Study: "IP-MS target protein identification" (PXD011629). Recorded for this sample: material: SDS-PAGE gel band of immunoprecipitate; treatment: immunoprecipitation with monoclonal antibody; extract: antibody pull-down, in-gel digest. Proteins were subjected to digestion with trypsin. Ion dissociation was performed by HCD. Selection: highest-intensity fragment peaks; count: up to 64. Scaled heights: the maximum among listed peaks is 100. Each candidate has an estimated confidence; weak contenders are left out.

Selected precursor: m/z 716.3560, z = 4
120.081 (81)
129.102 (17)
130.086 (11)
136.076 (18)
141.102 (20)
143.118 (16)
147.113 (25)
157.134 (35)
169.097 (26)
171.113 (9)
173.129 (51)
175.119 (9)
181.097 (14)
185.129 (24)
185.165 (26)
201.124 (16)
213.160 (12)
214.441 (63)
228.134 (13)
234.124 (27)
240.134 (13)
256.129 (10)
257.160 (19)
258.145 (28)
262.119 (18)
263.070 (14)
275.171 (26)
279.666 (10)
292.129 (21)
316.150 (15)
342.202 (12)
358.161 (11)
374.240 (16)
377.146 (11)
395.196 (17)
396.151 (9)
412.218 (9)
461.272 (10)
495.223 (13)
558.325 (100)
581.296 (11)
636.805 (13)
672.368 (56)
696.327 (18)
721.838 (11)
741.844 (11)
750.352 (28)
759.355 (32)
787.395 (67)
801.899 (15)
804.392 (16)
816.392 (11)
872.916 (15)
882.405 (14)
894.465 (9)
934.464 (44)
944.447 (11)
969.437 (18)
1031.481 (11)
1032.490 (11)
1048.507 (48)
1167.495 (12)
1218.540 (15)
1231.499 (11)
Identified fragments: y_1 +K at 147.113, y_2 +Q at 275.171, y_3 +V at 374.240, y_4 +S at 461.272, y_5 +P at 558.325, y_5++ at 279.666, y_6 +N at 672.368, y_7 +D at 787.395, y_8 +F at 934.464, y_9 +N at 1048.507, y_10++ +I at 581.296, b_2 +LA at 185.129, y_1-H2O at 129.102, y_1-NH3 at 130.086, y_2-H2O at 257.160, y_2-NH3 at 258.145, y_9-NH3 at 1031.481, a_2 at 157.134, internal AP-CO at 141.102, internal GI-CO at 143.118, internal AP at 169.097, internal GI at 171.113, internal IN at 228.134, internal NF-CO at 234.124, internal APA at 240.134, internal PAS at 256.129, internal NF at 262.119, internal NFD at 377.146, internal PSVQ at 412.218, imm F at 120.081, y_9-NH3 iso1 at 1032.490
Candidate sequences:
* LAPASNM[Oxidation]TSQRPVSSTGINFDNPSVQK	highly likely
Monoisotopic mass: 2861.3978 Da
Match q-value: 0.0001
Taxon: Homo sapiens
Order not shown by the fragments: L1-A2, P3-G17
Probable second peptide in the scan: SIDM[Oxidation]SWDSVTM[Oxidation]K, charge 2, m/z 716.31; its peaks: b_2 at 201.124, b_3 at 316.150, y_3 at 395.196, y_6 at 696.327, y_7 at 882.405, y_8 at 969.437, y_10 at 1231.499